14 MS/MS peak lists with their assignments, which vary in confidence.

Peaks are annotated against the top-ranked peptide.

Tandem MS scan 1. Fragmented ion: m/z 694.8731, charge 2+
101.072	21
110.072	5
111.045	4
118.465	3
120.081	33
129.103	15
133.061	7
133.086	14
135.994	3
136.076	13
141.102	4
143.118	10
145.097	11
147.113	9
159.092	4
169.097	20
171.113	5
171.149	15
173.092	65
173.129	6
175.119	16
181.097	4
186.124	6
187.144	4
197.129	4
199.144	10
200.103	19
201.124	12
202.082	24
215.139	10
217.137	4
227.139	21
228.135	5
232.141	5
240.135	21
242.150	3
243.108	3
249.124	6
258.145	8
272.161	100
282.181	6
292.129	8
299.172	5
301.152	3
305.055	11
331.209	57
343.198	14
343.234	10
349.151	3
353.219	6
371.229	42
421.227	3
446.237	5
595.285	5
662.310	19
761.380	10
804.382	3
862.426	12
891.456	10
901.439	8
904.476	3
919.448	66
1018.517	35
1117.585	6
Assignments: -
Suggested sequence: unidentified

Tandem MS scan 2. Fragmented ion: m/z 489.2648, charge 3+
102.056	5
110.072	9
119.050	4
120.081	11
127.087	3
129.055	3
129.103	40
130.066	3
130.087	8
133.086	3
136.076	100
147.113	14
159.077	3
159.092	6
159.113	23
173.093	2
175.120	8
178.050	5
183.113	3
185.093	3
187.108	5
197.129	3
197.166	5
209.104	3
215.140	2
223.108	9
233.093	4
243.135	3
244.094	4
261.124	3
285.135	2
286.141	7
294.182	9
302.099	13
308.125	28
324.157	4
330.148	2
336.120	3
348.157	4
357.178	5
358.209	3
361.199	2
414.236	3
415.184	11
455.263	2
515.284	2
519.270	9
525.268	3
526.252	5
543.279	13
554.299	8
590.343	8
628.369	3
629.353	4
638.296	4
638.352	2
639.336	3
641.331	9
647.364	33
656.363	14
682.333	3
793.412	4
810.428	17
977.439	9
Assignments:
  147.113 y1 +K
  590.343 y4 +TWR
  647.364 y5 +G
  810.428 y6 +Y
  414.236 b3 +KLD[Carbamidomethyl]
  543.279 b4 +E
  656.363 b5 +L
  129.103 y1-H2O
  130.087 y1-NH3
  629.353 y5-H2O
  525.268 b4-H2O
  526.252 b4-NH3
  638.352 b5-H2O
  639.336 b5-NH3
  515.284 a4
  628.369 a5
  159.077 internal GT
  215.140 internal EL-CO
  243.135 internal EL
  286.141 internal LD[Carbamidomethyl]
  302.099 internal D[Carbamidomethyl]E
  415.184 internal LD[Carbamidomethyl]E
  102.056 imm(E)
  136.076 imm(Y)
  159.092 imm(W)
Suggested sequence: KLD[Carbamidomethyl]ELYGTWRK
Match probability: 60%
Close rivals: KLDE[Carbamidomethyl]LYGTWRK (prob. 5%)
Positional isomers that this scan does not fully resolve.

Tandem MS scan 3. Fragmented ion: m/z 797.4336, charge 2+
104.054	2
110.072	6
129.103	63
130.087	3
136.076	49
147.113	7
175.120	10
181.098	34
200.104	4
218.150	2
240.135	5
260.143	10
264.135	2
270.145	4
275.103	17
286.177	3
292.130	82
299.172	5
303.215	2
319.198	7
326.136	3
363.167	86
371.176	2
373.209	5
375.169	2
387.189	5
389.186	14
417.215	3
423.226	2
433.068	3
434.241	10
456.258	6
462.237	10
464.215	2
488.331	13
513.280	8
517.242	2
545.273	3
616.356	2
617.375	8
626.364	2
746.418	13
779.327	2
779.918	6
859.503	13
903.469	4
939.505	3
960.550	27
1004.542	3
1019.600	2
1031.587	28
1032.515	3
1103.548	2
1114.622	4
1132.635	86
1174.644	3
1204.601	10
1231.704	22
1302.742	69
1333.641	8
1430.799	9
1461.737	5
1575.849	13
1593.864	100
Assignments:
  147.113 y1 +K
  303.215 y2 +R
  488.331 y3 +K[Carbamidomethyl]
  617.375 y4 +E
  746.418 y5 +E
  859.503 y6 +L
  960.550 y7 +T
  1031.587 y8 +A
  1132.635 y9 +T
  1231.704 y10 +V
  616.356 y10^2
  1302.742 y11 +A
  1430.799 y12 +Q
  292.130 b2 +YQ
  363.167 b3 +A
  462.237 b4 +V
  129.103 y1-H2O
  130.087 y1-NH3
  1114.622 y9-H2O
  275.103 b2-NH3
  545.273 b5-H2O
  264.135 a2
  434.241 a4
  1593.864 prec
  200.104 internal QA
  286.177 internal ATL
  299.172 internal QAV
  373.209 internal VTAT
  136.076 imm(Y)
Suggested sequence: YQAVTATLEEK[Carbamidomethyl]RK
Match probability: 85%
Monoisotopic mass: 1592.8522 Da

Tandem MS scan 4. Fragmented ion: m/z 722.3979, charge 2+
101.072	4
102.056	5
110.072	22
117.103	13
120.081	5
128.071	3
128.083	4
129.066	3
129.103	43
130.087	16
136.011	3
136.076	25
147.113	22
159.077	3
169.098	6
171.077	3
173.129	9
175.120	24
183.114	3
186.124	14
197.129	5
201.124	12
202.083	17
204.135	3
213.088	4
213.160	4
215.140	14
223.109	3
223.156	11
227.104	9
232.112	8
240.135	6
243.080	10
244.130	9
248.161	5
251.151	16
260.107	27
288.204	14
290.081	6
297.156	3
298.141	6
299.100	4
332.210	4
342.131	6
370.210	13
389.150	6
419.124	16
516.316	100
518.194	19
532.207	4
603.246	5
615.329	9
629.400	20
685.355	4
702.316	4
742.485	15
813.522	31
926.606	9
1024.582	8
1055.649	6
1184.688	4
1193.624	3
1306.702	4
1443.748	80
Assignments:
  147.113 y1 +K
  516.316 y4 +PSK[Carbamidomethyl]
  629.400 y5 +I
  742.485 y6 +I
  813.522 y7 +A
  926.606 y8 +I
  1055.649 y9 +E
  1184.688 y10 +E
  260.107 b2 +VC[Carbamidomethyl]
  389.150 b3 +E
  518.194 b4 +E
  702.316 b6 +IA
  129.103 y1-H2O
  130.087 y1-NH3
  232.112 a2
  370.210 internal PSK[Carbamidomethyl]
  419.124 internal C[Carbamidomethyl]EE
  532.207 internal C[Carbamidomethyl]EEI
  102.056 imm(E)
Suggested sequence: VC[Carbamidomethyl]EEIAIIPSK[Carbamidomethyl]K
Match probability: 70%

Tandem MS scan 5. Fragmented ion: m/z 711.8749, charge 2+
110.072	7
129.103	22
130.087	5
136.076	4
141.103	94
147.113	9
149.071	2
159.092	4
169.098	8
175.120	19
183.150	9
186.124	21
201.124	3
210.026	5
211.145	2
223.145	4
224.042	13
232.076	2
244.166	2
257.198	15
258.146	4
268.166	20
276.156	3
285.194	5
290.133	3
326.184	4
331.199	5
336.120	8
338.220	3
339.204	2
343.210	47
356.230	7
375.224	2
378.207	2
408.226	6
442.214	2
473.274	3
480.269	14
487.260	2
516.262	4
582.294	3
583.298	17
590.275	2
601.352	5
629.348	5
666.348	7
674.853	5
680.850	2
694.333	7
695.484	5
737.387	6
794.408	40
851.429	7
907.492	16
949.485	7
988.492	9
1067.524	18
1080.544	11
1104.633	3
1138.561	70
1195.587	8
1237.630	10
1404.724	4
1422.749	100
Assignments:
  175.120 y1 +R
  343.210 y3 +PA
  480.269 y4 +H
  666.348 y5 +W
  737.387 y6 +A
  794.408 y7 +G
  907.492 y8 +I
  1067.524 y9 +C[Carbamidomethyl]
  1138.561 y10 +A
  1237.630 y11 +V
  285.194 b2 +K[Carbamidomethyl]V
  356.230 b3 +A
  516.262 b4 +C[Carbamidomethyl]
  629.348 b5 +I
  1080.544 b9
  326.184 y3-NH3
  268.166 b2-NH3
  338.220 b3-H2O
  339.204 b3-NH3
  257.198 a2
  601.352 a5
  1422.749 prec
  141.103 internal PA-CO
  169.098 internal PA
  232.076 internal AC[Carbamidomethyl]
  110.072 imm(H)
  159.092 imm(W)
Suggested sequence: K[Carbamidomethyl]VAC[Carbamidomethyl]IGAWHPAR
Match probability: 75%
Close rivals: [Carbamidomethyl]-KVAC[Carbamidomethyl]IGAWHPAR (prob. 15%)
Positional isomers that this scan does not fully resolve.

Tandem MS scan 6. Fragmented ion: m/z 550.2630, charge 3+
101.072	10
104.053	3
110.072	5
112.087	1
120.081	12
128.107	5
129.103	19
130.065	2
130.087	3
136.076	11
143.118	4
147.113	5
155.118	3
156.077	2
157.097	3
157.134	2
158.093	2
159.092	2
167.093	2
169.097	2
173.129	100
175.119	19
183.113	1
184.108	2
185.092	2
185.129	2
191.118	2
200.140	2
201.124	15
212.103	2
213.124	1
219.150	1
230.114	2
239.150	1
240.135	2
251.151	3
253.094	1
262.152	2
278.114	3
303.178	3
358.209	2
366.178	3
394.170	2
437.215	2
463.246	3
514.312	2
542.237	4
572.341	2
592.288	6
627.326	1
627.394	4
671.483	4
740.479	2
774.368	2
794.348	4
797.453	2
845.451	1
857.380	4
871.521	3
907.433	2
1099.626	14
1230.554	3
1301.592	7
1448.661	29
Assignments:
  175.119 y1 +R
  463.246 y3 +C[Carbamidomethyl]K
  592.288 y4 +E
  794.348 y6 +SD
  907.433 y7 +I
  1230.554 y9 +E[Carbamidomethyl]H
  1301.592 y10 +A
  1448.661 y11 +F
  774.368 y12^2 +V
  201.124 b2 +TV
  158.093 y1-NH3
  183.113 b2-H2O
  173.129 a2
  251.151 internal HI
  437.215 internal E[Carbamidomethyl]HI
  542.237 internal FAE[Carbamidomethyl]H
  110.072 imm(H)
  112.087 imm(R-NH3)
  120.081 imm(F)
Suggested sequence: TVFAE[Carbamidomethyl]HISDEC[Carbamidomethyl]KR
Match probability: 40%
Close rivals: TVFAEH[Carbamidomethyl]ISDEC[Carbamidomethyl]KR (prob. 35%)
Positional isomers that this scan does not fully resolve.

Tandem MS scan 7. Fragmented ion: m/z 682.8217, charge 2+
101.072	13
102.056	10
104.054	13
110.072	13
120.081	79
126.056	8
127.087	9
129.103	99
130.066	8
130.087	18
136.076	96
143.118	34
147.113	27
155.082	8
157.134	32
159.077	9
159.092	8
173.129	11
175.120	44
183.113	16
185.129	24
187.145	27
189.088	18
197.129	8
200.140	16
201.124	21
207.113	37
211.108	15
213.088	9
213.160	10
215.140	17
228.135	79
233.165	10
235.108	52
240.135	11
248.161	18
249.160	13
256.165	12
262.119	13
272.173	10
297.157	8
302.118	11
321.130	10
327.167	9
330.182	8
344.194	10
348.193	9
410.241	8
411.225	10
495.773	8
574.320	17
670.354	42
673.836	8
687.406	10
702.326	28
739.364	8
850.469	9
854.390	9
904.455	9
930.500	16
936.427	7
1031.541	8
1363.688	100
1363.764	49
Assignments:
  147.113 y1 +K
  248.161 y2 +T
  739.364 y6
  854.390 y7 +D
  235.108 b2 +YA
  348.193 b3 +L
  129.103 y1-H2O
  130.087 y1-NH3
  330.182 b3-H2O
  207.113 a2
  120.081 imm(F)
  136.076 imm(Y)
Suggested sequence: YALYDASFE[Carbamidomethyl]TK
Match probability: 70%

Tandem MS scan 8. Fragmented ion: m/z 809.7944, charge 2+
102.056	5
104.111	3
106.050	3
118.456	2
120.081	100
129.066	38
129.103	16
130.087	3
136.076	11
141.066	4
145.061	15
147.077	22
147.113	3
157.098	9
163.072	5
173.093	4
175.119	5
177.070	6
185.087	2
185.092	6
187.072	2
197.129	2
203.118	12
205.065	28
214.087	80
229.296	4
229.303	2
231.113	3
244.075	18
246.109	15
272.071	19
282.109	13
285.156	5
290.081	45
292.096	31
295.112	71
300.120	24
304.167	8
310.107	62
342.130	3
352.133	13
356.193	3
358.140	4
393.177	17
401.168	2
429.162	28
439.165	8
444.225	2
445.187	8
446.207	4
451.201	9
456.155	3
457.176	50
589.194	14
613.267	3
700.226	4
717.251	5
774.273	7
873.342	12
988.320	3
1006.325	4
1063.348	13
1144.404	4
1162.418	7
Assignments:
  106.050 y1 +S
  163.072 y2 +G
  310.107 y3 +M[Oxidation]
  457.176 y4 +F
  613.267 y6 +GV
  290.081 b2 +EC[Carbamidomethyl]
  589.194 b5 +PSD
  1006.325 b9
  1063.348 b10 +G
  1162.418 b11 +V
  145.061 y2-H2O
  246.109 y3-CH4SO
  292.096 y3-H2O
  393.177 y4-CH4SO
  439.165 y4-H2O
  272.071 b2-H2O
  456.155 b4-H2O
  700.226 b6-H2O
  988.320 b9-H2O
  1144.404 b11-H2O
  102.056 a1
  129.066 internal GA
  129.103 internal GV-CO
  157.098 internal GV
  177.070 internal M[Oxidation]G-CO
  185.092 internal PS
  205.065 internal M[Oxidation]G
  282.109 internal PSD-H2O
  285.156 internal GAGV
  295.112 internal FM[Oxidation]
  300.120 internal PSD
  304.167 internal GVF
  352.133 internal FM[Oxidation]G
  429.162 internal PSDE
  451.201 internal GVFM[Oxidation]
  120.081 imm(F)
Suggested sequence: EC[Carbamidomethyl]PSDEC[Carbamidomethyl]GAGVFM[Oxidation]GS
Match probability: 99%
Monoisotopic mass: 1617.5745 Da

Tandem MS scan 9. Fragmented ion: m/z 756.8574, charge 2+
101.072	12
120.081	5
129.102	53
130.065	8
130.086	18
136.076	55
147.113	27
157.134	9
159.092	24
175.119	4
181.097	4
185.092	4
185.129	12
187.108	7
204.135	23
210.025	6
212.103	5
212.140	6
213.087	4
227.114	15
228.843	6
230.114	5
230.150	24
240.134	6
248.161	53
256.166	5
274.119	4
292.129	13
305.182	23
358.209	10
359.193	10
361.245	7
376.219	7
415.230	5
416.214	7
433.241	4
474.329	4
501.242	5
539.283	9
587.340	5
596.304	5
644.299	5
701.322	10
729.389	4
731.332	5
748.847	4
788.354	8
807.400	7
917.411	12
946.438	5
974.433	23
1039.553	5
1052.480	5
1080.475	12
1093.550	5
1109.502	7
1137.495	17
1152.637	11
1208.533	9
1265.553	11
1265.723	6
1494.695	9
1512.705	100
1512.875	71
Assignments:
  147.113 y1 +K
  248.161 y2 +T
  376.219 y3 +Q
  539.283 y4 +Y
  501.242 b4
  701.322 b6 +AE
  788.354 b7 +S
  974.433 b8 +W
  1137.495 b9 +Y
  1265.553 b10 +Q
  129.102 y1-H2O
  130.086 y1-NH3
  230.150 y2-H2O
  358.209 y3-H2O
  359.193 y3-NH3
  227.114 b2-NH3
  946.438 a8
  1109.502 a9
  1512.705 prec
  101.072 imm(Q)
  136.076 imm(Y)
  159.092 imm(W)
Suggested sequence: SRAE[Carbamidomethyl]AESWYQTK
Match probability: 70%

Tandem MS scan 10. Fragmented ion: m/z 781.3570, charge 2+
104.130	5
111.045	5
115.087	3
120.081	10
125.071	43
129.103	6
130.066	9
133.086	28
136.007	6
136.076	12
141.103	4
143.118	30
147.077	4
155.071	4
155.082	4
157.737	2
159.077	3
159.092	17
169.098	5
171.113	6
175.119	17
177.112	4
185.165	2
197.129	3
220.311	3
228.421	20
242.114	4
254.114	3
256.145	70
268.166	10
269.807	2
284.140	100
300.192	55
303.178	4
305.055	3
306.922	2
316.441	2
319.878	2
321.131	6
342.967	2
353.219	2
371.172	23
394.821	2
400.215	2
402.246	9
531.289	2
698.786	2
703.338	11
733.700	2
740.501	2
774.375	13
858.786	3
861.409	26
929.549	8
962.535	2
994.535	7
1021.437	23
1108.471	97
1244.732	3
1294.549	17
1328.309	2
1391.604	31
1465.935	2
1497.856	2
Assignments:
  175.119 y1 +R
  303.178 y2 +Q
  402.246 y3 +V
  531.289 y4 +E
  703.338 y5 +D[Carbamidomethyl]
  774.375 y6 +A
  861.409 y7 +S
  1021.437 y8 +C[Carbamidomethyl]
  1108.471 y9 +S
  1294.549 y10 +W
  1391.604 y11 +P
  171.113 b2 +GL
  268.166 b3 +P
  143.118 a2
  371.172 internal PWS
  159.092 imm(W)
Suggested sequence: GLPWSC[Carbamidomethyl]SAD[Carbamidomethyl]EVQR
Match probability: 70%

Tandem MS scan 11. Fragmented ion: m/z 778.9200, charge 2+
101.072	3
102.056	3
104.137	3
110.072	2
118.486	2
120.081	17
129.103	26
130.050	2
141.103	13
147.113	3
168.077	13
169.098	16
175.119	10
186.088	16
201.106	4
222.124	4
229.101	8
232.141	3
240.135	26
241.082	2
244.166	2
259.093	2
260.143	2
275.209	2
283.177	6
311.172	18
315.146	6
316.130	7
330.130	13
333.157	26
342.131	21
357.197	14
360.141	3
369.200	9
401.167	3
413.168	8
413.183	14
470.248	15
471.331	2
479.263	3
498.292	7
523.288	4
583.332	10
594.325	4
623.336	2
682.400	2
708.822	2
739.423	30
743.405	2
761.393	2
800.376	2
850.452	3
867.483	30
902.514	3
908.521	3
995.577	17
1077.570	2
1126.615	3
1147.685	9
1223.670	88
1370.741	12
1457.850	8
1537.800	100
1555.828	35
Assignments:
  175.119 y1 +R
  232.141 y2 +G
  369.200 y3 +H
  470.248 y4 +T
  583.332 y5 +L
  682.400 y6 +V
  739.423 y7 +G
  867.483 y8 +Q
  995.577 y9 +K
  498.292 y9^2
  1126.615 y10 +M
  1223.670 y11 +P
  1370.741 y12 +F
  186.088 b2 +QG
  333.157 b3 +F
  850.452 y8-NH3
  168.077 b2-H2O
  315.146 b3-H2O
  316.130 b3-NH3
  413.183 b4-NH3
  800.376 b7-NH3
  101.072 a1
  1555.828 prec
  201.106 internal PM-CO
  229.101 internal PM
  260.143 internal MK
  357.197 internal PMK
  110.072 imm(H)
  120.081 imm(F)
Suggested sequence: QGFPMKQGVLTHGR picked at isotope +1
Match probability: 90%
Monoisotopic mass: 1554.8089 Da

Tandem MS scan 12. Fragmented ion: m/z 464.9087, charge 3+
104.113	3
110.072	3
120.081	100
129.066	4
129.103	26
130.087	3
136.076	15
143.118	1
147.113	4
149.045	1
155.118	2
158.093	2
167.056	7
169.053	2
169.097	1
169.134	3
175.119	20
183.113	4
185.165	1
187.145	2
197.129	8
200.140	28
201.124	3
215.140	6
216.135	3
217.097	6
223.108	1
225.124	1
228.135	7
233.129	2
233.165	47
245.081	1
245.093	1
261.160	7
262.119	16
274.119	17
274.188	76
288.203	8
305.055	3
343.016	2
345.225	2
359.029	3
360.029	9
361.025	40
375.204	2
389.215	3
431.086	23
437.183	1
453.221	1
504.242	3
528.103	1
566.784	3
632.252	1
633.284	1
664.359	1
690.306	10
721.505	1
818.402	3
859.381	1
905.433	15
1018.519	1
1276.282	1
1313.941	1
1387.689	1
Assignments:
  175.119 y1 +R
  274.188 y2 +V
  389.215 y3 +D
  504.242 y4 +D
  690.306 y5 +E[Carbamidomethyl]
  818.402 y6 +K
  905.433 y7 +S
  453.221 y7^2
  1018.519 y8 +L
  566.784 y9^2 +N
  261.160 b2 +LF
  375.204 b3 +N
  158.093 y1-NH3
  233.165 a2
  183.113 internal LS-H2O
  200.140 internal NL-CO
  201.124 internal LS
  216.135 internal SK
  228.135 internal NL
  262.119 internal FN
  120.081 imm(F)
Suggested sequence: LFNLSKE[Carbamidomethyl]DDVR
Match probability: 55%
Close rivals: LFNLSK[Carbamidomethyl]EDDVR (prob. 20%)
Positional isomers that this scan does not fully resolve.

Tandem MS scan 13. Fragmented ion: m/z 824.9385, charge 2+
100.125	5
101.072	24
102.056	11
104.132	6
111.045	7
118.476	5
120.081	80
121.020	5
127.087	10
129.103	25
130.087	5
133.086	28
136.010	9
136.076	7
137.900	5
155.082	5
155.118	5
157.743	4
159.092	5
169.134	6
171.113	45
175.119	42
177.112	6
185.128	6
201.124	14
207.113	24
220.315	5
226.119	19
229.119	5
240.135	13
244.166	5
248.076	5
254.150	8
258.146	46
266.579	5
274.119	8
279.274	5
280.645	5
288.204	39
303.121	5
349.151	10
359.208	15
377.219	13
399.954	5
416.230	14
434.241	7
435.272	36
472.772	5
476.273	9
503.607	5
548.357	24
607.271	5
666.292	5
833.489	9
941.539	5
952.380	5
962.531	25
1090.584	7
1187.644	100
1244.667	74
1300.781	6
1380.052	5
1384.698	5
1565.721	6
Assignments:
  175.119 y1 +R
  288.204 y2 +L
  435.272 y3 +F
  548.357 y4 +L
  833.489 y6 +D[Carbamidomethyl]L
  962.531 y7 +E
  1090.584 y8 +Q
  1187.644 y9 +P
  1244.667 y10 +G
  171.113 b2 +IG
  258.146 b3 +S
  240.135 b3-H2O
  127.087 internal GP-CO
  155.082 internal GP
  226.119 internal PQ
  349.151 internal GSFG
  101.072 imm(Q)
  102.056 imm(E)
  120.081 imm(F)
Suggested sequence: IGSFGPQED[Carbamidomethyl]LLFLR
Match probability: 70%

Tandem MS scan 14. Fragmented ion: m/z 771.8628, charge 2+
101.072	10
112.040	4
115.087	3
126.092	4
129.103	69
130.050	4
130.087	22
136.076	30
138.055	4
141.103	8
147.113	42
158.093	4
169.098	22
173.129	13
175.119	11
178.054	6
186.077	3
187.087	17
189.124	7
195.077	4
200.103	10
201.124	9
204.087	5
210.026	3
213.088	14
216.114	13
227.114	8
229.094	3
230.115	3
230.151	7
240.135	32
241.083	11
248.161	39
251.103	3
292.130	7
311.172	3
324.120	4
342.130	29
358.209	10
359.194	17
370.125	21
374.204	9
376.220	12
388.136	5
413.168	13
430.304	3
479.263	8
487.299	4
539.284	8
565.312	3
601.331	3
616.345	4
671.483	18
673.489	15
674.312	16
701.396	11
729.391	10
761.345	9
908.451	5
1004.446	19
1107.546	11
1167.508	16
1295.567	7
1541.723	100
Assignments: -
Suggested sequence: unassigned

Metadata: Organism of origin: Mus musculus. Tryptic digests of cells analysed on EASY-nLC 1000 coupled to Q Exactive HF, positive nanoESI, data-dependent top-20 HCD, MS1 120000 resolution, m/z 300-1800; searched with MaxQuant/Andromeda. The peptides result from digestion with trypsin. Measured on Q Exactive HF. Fragments with a clear isotope pattern were recalculated as singly charged ions.